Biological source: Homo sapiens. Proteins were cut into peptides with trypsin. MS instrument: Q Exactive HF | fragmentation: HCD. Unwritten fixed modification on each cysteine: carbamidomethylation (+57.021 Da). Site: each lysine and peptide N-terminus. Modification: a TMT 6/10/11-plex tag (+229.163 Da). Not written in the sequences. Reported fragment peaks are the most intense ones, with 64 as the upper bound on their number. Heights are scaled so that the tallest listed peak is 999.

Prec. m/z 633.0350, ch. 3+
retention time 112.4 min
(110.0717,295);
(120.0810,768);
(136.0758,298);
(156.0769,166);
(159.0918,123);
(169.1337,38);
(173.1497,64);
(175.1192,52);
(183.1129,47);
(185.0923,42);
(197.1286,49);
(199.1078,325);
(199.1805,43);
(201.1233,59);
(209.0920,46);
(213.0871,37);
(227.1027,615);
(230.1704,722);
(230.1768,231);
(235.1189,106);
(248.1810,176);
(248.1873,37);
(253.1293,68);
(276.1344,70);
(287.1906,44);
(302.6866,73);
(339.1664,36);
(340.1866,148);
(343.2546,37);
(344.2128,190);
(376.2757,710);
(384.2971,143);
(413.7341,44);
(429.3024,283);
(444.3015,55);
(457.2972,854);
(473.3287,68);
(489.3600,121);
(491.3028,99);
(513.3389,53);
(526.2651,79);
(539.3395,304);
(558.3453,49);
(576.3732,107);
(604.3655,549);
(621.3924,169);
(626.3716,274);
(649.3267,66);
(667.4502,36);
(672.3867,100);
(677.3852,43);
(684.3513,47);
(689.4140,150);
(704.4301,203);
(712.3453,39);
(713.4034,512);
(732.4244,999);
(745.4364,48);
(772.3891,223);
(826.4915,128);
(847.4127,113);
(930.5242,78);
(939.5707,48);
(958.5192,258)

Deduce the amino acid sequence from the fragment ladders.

Precursor (3+) at m/z 633.0350: neutral mass 1896.083 Da.

The y series is read from the C-terminus and starts from water plus a proton (19.018):
y1 376.2757: +357.2579 = K(+229.16)
y2 539.3395: +163.0638 = Y
y3 626.3716: +87.0321 = S
y4 713.4034: +87.0318 = S
y5 826.4915: +113.0881 = L/I
y6 939.5707: +113.0792 = L/I
Spacing between the final y ion and MH+: 957.52 = unidentified residues

b ladder, starting at 1.007 for a proton, read from the N-terminus:
b1 287.1906: +286.1833 = G with the terminal +229.16
b2 344.2128: +57.0222 = G
b3 457.2972: +113.0844 = L/I
b4 604.3655: +147.0683 = F
b5 732.4244: +128.0589 = Q
b7 958.5192: +226.0948 = possibly E + P

Reading, N- to C-terminus: GGLFQ(226.0948 Da)LLSSYK (unresolved stretches are given as masses). Mass does not tell L from I, so L stands for either.

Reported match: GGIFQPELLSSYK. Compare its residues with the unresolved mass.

226.0948 Da is PE, whose residues add up to 226.095.
Whole peptide: calculated 1896.076 Da, measured 1896.083.

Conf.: 99%
Peaks accounted for:
imm F 120.0810
imm Y 136.0758
int. LS-H2O 183.1129
int. PE-CO 199.1078
int. LS 201.1233
int. PE-H2O 209.0920
int. PE 227.1027
intact tag 230.1704
int. FQ 276.1344
b1 287.1906
int. PEL 340.1866
b2 344.2128
y1 376.2757
a3 429.3024
b3 457.2972
y2 539.3395
a4 576.3732
b4 604.3655
y3 626.3716
a5 704.4301
y4 713.4034
b5 732.4244
y5 826.4915
a7 930.5242
y6 939.5707
b7 958.5192